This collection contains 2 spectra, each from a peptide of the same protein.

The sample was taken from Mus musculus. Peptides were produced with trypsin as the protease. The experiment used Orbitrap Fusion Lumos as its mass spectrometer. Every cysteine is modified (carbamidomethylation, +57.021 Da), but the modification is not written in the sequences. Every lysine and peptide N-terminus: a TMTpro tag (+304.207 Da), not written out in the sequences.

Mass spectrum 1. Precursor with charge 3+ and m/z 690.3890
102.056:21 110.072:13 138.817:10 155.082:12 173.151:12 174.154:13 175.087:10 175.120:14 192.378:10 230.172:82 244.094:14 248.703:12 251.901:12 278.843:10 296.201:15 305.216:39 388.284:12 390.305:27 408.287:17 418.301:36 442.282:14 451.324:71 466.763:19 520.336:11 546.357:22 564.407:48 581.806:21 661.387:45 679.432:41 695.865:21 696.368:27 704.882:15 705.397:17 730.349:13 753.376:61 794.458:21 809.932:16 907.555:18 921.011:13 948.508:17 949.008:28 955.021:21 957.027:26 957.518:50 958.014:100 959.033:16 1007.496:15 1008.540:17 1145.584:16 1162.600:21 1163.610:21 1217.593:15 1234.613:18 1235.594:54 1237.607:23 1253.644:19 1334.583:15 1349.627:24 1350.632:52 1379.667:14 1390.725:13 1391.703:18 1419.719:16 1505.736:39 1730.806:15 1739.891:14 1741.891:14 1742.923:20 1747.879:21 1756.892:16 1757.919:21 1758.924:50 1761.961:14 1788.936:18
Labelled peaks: y1 +K = 451.324, y2 +L = 564.407, y3 +D = 679.432, y4 +D = 794.458, y5 +I = 907.555, y9^2 = 704.882, b1 +L = 418.301, b2 +Q = 546.357, b3 +D = 661.387, b5^2 +RD = 466.763, b7 +TE = 1162.600, b7^2 = 581.806, b9 +ID = 1390.725, b9^2 = 695.865, b10 +D = 1505.736, b10^2 = 753.376, y9-NH3^2 = 696.368, b7-NH3 = 1145.584, a1 = 390.305, immonium E = 102.056, whole tag = 305.216, b7 isotope = 1163.610
Top hit: LQDRDTEIDDLK
ID confidence: near certain, 99%
Runners-up: n/a

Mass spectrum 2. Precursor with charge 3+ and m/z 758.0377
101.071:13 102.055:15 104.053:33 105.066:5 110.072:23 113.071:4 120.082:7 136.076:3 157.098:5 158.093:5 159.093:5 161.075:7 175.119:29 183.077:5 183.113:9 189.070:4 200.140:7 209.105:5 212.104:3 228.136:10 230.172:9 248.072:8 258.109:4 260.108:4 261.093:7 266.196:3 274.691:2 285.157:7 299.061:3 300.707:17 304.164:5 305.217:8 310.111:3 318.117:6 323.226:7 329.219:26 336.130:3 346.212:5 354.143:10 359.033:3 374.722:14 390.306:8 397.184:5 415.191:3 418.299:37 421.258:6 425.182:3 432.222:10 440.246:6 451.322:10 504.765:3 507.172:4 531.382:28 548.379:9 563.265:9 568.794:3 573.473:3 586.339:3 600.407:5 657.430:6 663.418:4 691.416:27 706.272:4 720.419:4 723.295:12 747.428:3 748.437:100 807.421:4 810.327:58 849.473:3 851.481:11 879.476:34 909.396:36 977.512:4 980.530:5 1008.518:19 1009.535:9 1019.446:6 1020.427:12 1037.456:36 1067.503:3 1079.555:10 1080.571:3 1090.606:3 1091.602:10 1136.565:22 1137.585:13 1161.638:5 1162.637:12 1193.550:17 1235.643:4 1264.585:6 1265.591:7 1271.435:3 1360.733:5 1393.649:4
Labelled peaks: y1 +R = 175.119, y2 +E = 304.164, y3 +Q = 432.222, y4 +M = 563.265, y5 +C = 723.295, y6 +S = 810.327, y7 +V = 909.396, y8 +Q = 1037.456, y10 +GV = 1193.550, y11 +A = 1264.585, b1 +L = 418.299, b2 +L = 531.382, b3 +C = 691.416, b4 +G = 748.437, b5 +M = 879.476, b6 +E = 1008.518, b7 +A = 1079.555, b8 +G = 1136.565, b9 +V = 1235.643, y1-NH3 = 158.093, y3-NH3 = 415.191, y5-NH3 = 706.272, y8-H2O = 1019.446, y8-NH3 = 1020.427, a1 = 390.306, a3 = 663.418, a5 = 851.481, a6 = 980.530, internal-GV = 157.098, internal-GM-CO = 161.075, internal-GM = 189.070, internal-VQ-CO = 200.140, internal-VQ = 228.136, internal-SC = 248.072, internal-QE = 258.109, internal-MQ = 260.108, internal-ME = 261.093, internal-GVQ = 285.157, internal-SCMQ = 507.172, immonium Q = 101.071, immonium E = 102.055, immonium M = 104.053, whole tag = 305.217, y11 isotope = 1265.591
Top hit: LLCGMEAGVQVSCMQER
ID confidence: near certain, 99%
Runners-up: n/a

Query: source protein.
Syntaphilin (Snph, Q80U23).

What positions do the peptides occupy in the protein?
LQDRDTEIDDLK (100-111), LLCGMEAGVQVSCMQER (296-312).

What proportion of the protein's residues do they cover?
Together they cover 29 out of 495 residues (6%).